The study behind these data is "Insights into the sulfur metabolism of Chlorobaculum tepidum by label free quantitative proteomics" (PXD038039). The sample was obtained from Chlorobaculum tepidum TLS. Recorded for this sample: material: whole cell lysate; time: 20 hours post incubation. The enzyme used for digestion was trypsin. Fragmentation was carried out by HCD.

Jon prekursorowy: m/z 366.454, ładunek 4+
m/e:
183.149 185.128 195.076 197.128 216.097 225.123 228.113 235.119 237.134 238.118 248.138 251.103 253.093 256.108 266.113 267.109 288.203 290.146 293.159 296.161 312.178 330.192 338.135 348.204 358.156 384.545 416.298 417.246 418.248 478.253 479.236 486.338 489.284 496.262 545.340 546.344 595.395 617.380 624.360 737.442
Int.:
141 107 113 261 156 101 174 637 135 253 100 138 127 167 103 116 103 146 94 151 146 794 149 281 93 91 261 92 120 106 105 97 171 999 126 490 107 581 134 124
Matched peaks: 312.178 is y2 +HR | 496.262 is y4 +PS | 624.360 is y5 +K | 737.442 is y6 +L | 235.119 is b2 +HP | 348.204 is b3 +L | 384.545 is b10^3 | 478.253 is y4-H2O | 479.236 is y4-NH3 | 330.192 is b3-H2O | 216.097 is int SQ | 251.103 is int YS
Leading candidate: HPLYSQLKPSHR, 0.99
Modifications: none
Elemental formula: C66H103N21O17
Source protein: Exopolyphosphatase, putative (CT1713, Q8KBS0)
Protein positions: 432-443
Species: Chlorobaculum tepidum
Residues whose order the peaks leave open: H1-P2, Y4-Q6, P9-S10, H11-R12